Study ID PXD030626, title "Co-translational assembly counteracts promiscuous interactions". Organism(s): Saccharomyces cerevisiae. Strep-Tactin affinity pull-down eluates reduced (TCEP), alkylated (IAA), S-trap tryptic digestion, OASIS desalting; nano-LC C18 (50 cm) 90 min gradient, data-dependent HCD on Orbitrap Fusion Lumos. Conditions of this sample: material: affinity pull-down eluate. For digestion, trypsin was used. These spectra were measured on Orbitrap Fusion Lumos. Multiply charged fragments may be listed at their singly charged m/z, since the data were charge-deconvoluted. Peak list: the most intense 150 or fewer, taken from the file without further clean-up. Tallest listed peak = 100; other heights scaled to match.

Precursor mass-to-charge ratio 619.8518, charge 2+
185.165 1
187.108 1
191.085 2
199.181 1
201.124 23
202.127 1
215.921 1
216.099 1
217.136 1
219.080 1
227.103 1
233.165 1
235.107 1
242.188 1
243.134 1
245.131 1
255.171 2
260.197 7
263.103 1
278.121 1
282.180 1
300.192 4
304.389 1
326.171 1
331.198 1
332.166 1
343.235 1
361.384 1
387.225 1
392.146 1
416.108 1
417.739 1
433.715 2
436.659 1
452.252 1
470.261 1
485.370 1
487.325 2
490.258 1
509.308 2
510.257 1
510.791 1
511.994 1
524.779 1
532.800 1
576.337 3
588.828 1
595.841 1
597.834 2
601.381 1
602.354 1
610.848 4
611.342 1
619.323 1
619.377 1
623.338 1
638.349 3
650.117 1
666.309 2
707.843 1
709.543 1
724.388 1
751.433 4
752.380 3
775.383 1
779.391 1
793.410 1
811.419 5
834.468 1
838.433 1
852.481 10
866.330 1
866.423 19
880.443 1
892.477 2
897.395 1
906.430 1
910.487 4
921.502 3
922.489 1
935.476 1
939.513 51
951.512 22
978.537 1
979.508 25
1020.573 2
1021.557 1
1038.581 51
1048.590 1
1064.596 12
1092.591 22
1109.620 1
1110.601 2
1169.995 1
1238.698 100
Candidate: SLVSTLENILK with a sodium ion in place of a proton (+21.982 Da); the site is not settled (0.90)
Protein: Acetyl-CoA carboxylase (ACC1, Q00955) | Protein positions: 804-814 | Observed mass: 1237.689 Da
Peak identities: 260.197 y2, 487.325 y4, 638.349 y5, 751.433 y6, 852.481 y7, 939.513 y8, 470.261 y8++, 1038.581 y9, 576.337 y10++, 201.124 b2, 300.192 b3, 387.225 b4, 752.380 b7, 866.423 b8, 979.508 b9, 1092.591 b10, 242.188 y2-H2O, 834.468 y7-H2O, 417.739 y7-H2O++, 921.502 y8-H2O, 922.489 y8-NH3, 1020.573 y9-H2O, 1021.557 y9-NH3, 510.791 y9-H2O++, 282.180 b3-H2O, 724.388 a7, 838.433 a8, 951.512 a9, 1064.596 a10, 610.848 prec-H2O++, 611.342 prec-NH3++, 1238.698 prec, 187.108 internal VS, 202.127 b2 isotope